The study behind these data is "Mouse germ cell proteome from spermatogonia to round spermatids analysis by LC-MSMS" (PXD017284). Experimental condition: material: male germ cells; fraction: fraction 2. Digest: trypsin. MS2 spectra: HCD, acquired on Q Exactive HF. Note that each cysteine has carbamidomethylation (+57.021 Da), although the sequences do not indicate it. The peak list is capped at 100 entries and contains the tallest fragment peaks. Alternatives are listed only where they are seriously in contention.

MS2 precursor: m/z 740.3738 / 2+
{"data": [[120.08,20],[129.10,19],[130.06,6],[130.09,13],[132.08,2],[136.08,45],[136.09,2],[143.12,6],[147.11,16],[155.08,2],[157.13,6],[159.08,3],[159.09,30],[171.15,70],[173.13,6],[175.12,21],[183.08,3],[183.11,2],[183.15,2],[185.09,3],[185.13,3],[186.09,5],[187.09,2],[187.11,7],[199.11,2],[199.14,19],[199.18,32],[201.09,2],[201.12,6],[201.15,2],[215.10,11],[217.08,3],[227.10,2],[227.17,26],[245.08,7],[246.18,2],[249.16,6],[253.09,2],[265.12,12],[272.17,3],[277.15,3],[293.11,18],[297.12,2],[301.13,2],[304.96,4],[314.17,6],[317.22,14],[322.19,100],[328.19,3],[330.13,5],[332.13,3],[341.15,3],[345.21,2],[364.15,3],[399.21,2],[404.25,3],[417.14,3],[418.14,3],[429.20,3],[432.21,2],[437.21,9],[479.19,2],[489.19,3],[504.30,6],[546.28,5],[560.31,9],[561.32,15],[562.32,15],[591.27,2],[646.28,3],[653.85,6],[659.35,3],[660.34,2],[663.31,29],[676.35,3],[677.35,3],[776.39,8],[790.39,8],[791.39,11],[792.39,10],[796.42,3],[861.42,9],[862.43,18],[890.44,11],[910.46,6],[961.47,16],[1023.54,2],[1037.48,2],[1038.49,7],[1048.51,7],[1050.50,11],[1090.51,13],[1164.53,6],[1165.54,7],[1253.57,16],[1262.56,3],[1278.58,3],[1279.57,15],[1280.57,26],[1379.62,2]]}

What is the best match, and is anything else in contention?
LLYEANLPEN[Deamidated]FR
Probability: 0.99

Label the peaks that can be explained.
120.08 -> immonium F | 136.08 -> immonium Y | 175.12 -> y1 | 199.18 -> a2 | 227.17 -> b2 | 322.19 -> y2 | 364.15 -> int YEA | 437.21 -> y3 | 646.28 -> y5-NH3 | 663.31 -> y5 | 776.39 -> y6 | 890.44 -> y7 | 961.47 -> y8 | 1090.51 -> y9 | 1253.57 -> y10

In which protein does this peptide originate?
Stromal membrane-associated protein 1 (Smap1, Q91VZ6), residues 96 to 107.

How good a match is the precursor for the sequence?
The m/z should be 740.3775 in theory, so the error is -5.1 ppm.

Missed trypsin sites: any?
Missed cleavages: none.